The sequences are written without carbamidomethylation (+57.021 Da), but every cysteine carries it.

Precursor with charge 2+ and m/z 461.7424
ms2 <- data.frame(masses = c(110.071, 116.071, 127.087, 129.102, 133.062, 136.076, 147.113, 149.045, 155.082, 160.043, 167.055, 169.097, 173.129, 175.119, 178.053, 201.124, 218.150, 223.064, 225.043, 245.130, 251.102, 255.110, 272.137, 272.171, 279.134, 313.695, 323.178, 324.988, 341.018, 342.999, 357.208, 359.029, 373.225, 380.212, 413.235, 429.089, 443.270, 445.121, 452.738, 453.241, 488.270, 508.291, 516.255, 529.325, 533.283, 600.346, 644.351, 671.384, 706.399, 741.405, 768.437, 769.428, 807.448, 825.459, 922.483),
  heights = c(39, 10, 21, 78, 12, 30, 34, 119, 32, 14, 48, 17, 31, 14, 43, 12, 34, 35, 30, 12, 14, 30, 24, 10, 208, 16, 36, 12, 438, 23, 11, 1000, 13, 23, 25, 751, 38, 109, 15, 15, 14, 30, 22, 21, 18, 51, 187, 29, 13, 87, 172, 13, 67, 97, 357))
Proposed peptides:
#1 DRPFKPY | 65%
#2 other | 35%
Precursor neutral mass: 921.470 Da
Fragment assignments:
m/z 279.134: y2
m/z 807.448: y6
m/z 272.137: b2
m/z 516.255: b4
m/z 644.351: b5
m/z 741.405: b6
m/z 255.110: b2-17
m/z 452.738: p-18^2
m/z 922.483: p
m/z 136.076: Imm-Y
m/z 453.241: p-18^2+i

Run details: Sample origin: Homo sapiens. The sample: strain: HEK293T; material: cell lysate immunoprecipitate; genotype: overexpression of tagged ZMYND8, ubiquitin and SPOP. Protease: trypsin. The instrument was LTQ Orbitrap Elite. Where isotope peaks gave a fragment's charge, it was converted to its singly charged m/z.